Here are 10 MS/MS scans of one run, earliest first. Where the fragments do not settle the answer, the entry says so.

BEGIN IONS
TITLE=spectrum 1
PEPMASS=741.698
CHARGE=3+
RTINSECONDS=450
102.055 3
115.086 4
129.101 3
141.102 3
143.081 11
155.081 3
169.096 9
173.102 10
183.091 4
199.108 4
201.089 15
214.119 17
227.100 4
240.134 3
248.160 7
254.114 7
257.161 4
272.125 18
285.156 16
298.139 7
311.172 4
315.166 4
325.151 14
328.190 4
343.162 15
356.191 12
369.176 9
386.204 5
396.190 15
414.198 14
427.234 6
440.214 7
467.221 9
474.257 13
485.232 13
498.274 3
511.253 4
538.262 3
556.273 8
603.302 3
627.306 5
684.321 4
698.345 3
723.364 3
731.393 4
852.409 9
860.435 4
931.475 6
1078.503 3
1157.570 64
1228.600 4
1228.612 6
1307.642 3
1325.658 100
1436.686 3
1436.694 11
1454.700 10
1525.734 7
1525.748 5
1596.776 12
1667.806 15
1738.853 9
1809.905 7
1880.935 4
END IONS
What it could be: unassigned
Measured neutral mass: 2222.072 Da

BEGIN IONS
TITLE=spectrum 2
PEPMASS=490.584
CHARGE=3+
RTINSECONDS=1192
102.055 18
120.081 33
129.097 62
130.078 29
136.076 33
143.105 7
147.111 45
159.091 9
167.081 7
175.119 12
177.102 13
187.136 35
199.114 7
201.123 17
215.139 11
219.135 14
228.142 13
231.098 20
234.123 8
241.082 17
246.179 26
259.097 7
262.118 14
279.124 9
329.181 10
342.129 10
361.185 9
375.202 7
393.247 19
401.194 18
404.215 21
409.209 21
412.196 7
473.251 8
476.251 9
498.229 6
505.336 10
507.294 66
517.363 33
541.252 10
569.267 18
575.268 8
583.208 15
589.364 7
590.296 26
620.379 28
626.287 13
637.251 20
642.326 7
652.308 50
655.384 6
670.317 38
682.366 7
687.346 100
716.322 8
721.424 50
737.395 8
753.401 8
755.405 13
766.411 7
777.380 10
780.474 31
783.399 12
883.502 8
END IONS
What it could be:
#1 ERDPATLPWGAEK, 99%
Matched intensity: 30%
Measured neutral mass: 1468.730 Da
Peptide ends: one end was not made by the enzyme
Order taken from the database: E1-P4, G10-E12
Ion assignments: y1+ 147.111; y4+ 404.215; y5+ 590.296; y6+ 687.346; b4+ 498.229; b5+ 569.267; b6+ 670.317; b7+ 783.399; y3-H2O+ 329.181; b6-H2O+ 652.308; a1+ 102.055; a7+ 755.405; internal-PWGA 412.196; imm. W 159.091

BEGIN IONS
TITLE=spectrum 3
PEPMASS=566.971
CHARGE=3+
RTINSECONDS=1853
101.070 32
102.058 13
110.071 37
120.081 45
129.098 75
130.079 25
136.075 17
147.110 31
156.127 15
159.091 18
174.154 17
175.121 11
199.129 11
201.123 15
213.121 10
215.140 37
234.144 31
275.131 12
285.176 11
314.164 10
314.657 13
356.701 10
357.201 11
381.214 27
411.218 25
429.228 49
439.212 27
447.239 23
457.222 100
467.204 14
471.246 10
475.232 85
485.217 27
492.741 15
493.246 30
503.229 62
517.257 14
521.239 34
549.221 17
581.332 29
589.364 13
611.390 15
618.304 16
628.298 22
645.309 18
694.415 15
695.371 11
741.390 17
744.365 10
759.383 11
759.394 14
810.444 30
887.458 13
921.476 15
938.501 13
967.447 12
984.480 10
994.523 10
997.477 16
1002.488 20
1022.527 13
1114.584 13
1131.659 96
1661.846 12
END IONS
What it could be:
#1 EIHHQLEDLSLFSK isolated at M+3, 80%
#2 another sequence or form, 20%
Measured neutral mass: 1697.891 Da (M+3 peak)
Ion assignments: y1+ 147.110; y2+ 234.144; y3+ 381.214; y5+ 581.332; y6+ 694.415; y8+ 938.501; b4+ 517.257; b5+ 645.309; a2+ 215.140; imm. Q 101.070; imm. H 110.071; imm. F 120.081

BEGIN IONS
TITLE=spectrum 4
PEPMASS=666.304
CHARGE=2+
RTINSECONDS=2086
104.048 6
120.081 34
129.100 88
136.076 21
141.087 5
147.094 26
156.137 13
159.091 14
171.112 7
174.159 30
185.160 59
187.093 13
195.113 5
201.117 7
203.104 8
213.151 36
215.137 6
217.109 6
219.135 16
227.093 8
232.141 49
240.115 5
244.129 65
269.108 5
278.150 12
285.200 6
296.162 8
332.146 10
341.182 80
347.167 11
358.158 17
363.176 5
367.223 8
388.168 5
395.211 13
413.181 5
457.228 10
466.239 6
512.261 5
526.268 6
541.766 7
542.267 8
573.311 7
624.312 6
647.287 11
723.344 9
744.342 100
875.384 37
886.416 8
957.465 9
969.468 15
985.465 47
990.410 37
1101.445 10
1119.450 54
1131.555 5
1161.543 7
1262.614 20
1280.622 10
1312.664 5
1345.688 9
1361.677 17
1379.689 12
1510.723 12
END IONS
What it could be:
#1 VLEDMPNWN[+0.9840]GR, 99%
Matched intensity: 29%
Measured neutral mass: 1330.593 Da
Order taken from the database: V1-L2, N7-W8, G10-R11
Ion assignments: y2+ 232.141; y3+ 347.167; y5+ 647.287; y6+ 744.342; y7+ 875.384; y8+ 990.410; y9+ 1119.450; b4+ 457.228; y9-H2O+ 1101.445; internal-LED 358.158; imm. W 159.091

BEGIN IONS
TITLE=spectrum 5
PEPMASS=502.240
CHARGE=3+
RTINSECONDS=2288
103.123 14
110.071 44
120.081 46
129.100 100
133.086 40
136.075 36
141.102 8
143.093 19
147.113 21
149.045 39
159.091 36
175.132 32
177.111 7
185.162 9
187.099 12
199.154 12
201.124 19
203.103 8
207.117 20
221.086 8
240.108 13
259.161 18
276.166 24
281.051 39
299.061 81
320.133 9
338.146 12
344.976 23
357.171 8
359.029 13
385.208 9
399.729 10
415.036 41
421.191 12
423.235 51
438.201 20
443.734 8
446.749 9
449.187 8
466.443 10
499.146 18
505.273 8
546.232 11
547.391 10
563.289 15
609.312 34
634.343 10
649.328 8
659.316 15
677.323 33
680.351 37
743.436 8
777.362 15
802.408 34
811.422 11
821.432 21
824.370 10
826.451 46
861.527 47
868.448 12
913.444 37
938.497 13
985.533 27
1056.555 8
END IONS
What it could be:
#1 EAHPELM[+15.9949]AWFTR isolated at M+1, 99%
Matched intensity: 25%
Measured neutral mass: 1503.698 Da (M+1 peak)
Order taken from the database: E1-H3, P4-L6, T11-R12
Ion assignments: y2+ 276.166; y3+ 423.235; y4+ 609.312; y5+ 680.351; b3+ 338.146; b6+ 677.323; b3-H2O+ 320.133; b5-H2O+ 546.232; b6-H2O+ 659.316; a6+ 649.328; imm. H 110.071; imm. F 120.081; imm. W 159.091

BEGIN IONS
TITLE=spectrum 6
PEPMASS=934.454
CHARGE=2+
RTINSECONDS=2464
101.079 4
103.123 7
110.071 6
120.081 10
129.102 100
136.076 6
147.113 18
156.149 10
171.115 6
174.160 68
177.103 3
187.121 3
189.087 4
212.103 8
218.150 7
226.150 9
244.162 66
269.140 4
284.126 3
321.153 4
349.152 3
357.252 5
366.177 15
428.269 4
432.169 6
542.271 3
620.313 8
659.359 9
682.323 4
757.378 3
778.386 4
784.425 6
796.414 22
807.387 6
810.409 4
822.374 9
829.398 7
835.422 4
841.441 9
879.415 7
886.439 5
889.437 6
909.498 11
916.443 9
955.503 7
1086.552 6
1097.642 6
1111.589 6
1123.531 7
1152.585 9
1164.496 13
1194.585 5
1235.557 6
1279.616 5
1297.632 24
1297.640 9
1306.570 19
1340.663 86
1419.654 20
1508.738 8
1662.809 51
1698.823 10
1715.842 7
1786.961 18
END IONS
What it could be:
#1 GFPGPNPNMNGPMGAAIPK isolated at M+1, 99%
Matched intensity: 36%
Measured neutral mass: 1866.893 Da (M+1 peak)
Order taken from the database: G1-F2, P3-G4, P5-N6, P7-N8, N10-A16
Ion assignments: y1+ 147.113; y2+ 244.162; y3+ 357.252; y10+ 955.503; y11+ 1086.552; y13+ 1297.640; y15+ 1508.738; y17+ 1662.809; y1-H2O+ 129.102; a2+ 177.103; internal-PGPN 366.177; imm. F 120.081

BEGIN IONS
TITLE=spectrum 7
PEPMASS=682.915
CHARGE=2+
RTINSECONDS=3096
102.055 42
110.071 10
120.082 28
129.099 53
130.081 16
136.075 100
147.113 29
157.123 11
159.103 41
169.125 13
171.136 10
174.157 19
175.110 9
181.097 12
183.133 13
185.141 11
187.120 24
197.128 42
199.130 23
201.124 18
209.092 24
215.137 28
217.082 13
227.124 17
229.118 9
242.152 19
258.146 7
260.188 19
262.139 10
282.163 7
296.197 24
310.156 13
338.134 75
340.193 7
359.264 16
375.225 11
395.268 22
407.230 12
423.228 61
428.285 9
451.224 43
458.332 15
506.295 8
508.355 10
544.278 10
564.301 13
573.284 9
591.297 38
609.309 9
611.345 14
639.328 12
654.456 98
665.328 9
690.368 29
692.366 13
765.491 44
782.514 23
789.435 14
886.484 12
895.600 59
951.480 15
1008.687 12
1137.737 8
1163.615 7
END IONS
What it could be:
#1 EPEILQPVVVLK isolated at M+1, 99%
Matched intensity: 39%
Measured neutral mass: 1363.815 Da (M+1 peak)
Order taken from the database: E1-P2, P7-V8, V10-L11
Ion assignments: y1+ 147.113; y3+ 359.264; y4+ 458.332; y6+ 654.456; y7+ 782.514; y8+ 895.600; y9+ 1008.687; y10+ 1137.737; y7-NH3+ 765.491; b2-H2O+ 209.092; b3-H2O+ 338.134; b4-H2O+ 451.224; b5-H2O+ 564.301; b6-H2O+ 692.366; a1+ 102.055; internal-PVV 296.197; internal-PVVV 395.268

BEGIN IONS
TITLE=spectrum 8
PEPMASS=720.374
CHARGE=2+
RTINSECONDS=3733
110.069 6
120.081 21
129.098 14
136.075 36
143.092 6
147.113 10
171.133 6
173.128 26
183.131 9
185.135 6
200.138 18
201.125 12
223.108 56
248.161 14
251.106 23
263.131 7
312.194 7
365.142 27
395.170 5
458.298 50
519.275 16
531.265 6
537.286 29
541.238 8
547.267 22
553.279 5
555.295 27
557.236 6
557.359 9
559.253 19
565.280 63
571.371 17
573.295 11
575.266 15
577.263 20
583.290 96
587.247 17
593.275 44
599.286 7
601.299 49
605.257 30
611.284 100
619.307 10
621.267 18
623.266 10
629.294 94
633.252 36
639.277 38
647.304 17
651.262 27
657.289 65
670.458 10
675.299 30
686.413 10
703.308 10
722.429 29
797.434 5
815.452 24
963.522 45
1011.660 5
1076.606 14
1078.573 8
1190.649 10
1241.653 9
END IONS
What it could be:
#1 SYNLFEDLPLTK, 95%
Matched intensity: 19%
Measured neutral mass: 1438.733 Da
Peptide ends: one end was not made by the enzyme
Order taken from the database: S1-Y2, L4-F5, P9-L10
Ion assignments: y1+ 147.113; y2+ 248.161; y4+ 458.298; y5+ 571.371; y6+ 686.413; y7+ 815.452; b2+ 251.106; b3+ 365.142; y7-H2O+ 797.434; a2+ 223.108; imm. F 120.081; imm. Y 136.075

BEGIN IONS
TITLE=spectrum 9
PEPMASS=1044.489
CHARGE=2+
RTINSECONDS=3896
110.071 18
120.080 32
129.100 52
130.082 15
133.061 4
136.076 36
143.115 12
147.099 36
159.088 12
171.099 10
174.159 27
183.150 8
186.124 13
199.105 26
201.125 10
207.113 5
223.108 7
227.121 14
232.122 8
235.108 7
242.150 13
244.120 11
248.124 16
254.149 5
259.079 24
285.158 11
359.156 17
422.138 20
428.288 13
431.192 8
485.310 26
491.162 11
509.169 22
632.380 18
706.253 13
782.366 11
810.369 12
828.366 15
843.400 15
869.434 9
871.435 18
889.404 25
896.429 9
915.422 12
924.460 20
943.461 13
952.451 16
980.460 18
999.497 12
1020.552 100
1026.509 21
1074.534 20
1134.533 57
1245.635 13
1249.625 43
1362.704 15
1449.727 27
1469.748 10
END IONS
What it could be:
#1 Q[+0.9840]MYSQSINDPSGFFGPLAK, 70%
#2 QMYSQ[+0.9840]SINDPSGFFGPLAK, 15%
#3 another sequence or form, 15%
Measured neutral mass: 2086.963 Da
Ion assignments (top candidate): y4+ 428.288; y5+ 485.310; y6+ 632.380; y10+ 1020.552; y12+ 1249.625; y13+ 1362.704; y14+ 1449.727; y2-NH3+ 201.125; imm. F 120.080; imm. Y 136.076

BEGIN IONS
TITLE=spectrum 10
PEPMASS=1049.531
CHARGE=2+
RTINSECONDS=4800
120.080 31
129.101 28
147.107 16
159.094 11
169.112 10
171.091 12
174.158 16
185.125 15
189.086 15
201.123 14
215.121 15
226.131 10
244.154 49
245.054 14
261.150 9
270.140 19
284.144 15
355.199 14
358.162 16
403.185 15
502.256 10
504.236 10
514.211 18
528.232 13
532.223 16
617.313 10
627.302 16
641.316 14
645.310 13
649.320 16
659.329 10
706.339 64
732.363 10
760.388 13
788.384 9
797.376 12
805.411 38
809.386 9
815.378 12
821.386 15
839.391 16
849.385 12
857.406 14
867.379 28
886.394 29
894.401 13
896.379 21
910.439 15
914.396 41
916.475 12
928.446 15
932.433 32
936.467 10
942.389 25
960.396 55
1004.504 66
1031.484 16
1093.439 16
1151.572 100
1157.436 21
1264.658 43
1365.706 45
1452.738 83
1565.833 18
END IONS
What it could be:
#1 TSVDELSTLFAQVGFEEPK isolated at M+1, 99%
Matched intensity: 50%
Measured neutral mass: 2097.047 Da (M+1 peak)
Order taken from the database: T1-S2, V3-D4, A11-Q12, E16-K19
Ion assignments: y4+ 502.256; y5+ 649.320; y6+ 706.339; y7+ 805.411; y9+ 1004.504; y10+ 1151.572; y11+ 1264.658; y12+ 1365.706; y13+ 1452.738; y14+ 1565.833; b2+ 189.086; b4+ 403.185; b5+ 532.223; b6+ 645.310; y1-H2O+ 129.101; y3-H2O+ 355.199; y7-NH3+ 788.384; b5-H2O+ 514.211; b6-H2O+ 627.302; b8-H2O+ 815.378; a6+ 617.313; internal-LS 201.123; internal-DEL 358.162; imm. F 120.080

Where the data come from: Proteins were cut into peptides with trypsin.